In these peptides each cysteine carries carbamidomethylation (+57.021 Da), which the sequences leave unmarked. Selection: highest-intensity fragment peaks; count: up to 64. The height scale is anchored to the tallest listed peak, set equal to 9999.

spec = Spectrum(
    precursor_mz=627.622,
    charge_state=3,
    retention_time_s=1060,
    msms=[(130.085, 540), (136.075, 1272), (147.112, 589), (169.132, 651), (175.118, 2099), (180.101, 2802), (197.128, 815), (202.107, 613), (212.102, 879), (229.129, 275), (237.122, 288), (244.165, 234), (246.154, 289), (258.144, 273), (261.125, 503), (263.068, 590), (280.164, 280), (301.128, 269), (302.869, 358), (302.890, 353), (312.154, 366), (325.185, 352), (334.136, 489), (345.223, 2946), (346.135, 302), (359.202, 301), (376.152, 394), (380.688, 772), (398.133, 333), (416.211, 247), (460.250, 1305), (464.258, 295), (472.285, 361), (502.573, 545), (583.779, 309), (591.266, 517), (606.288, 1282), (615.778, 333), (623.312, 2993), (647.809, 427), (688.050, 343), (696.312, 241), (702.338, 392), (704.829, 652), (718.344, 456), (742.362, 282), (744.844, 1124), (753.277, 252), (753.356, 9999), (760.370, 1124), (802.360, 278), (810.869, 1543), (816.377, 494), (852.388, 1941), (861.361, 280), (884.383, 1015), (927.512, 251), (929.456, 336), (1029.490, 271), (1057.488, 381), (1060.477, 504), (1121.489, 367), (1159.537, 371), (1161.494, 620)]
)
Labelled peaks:
m/z 175.118: y1+ +R
m/z 246.154: y2+ +A
m/z 345.223: y3+ +V
m/z 460.250: y4+ +D
m/z 623.312: y5+ +Y
m/z 760.370: y6+ +H
m/z 380.688: y6++
m/z 591.266: y10++
m/z 647.809: y11++ +I
m/z 704.829: y12++ +N
m/z 753.356: y13++ +P
m/z 502.573: y13+++
m/z 810.869: y14++ +D
m/z 884.383: y15++ +M[Oxidation]
m/z 261.125: b2+ +IM[Oxidation]
m/z 376.152: b3+ +D
m/z 1121.489: b10+
m/z 229.129: y2-NH3+
m/z 606.288: y5-NH3+
m/z 742.362: y6-H2O+
m/z 696.312: y12-NH3++
m/z 744.844: y13-NH3++
m/z 802.360: y14-NH3++
m/z 852.388: y15-CH4SO++
m/z 197.128: b2-CH4SO+
m/z 312.154: b3-CH4SO+
m/z 1057.488: b10-CH4SO+
m/z 212.102: PN internal
m/z 263.068: M[Oxidation]D internal
m/z 301.128: HY internal
m/z 325.185: PNI internal
m/z 136.075: imm Y
Assignment: IM[Oxidation]DPNIVGNEHYDVAR + a sodium ion in place of a proton (+21.982 Da) (site open)
P(correct): 0.90
Other possibilities: nothing close
Organism: Mus musculus | Precursor neutral mass: 1879.844 Da

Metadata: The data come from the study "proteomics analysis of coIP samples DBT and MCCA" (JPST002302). Sample from Mus musculus. Recorded for this sample: genotype: wild type; treatment: anti-DBT antibody pull-down. Proteins were subjected to digestion with trypsin. Tandem mass spectra were obtained on Q Exactive by means of HCD fragmentation.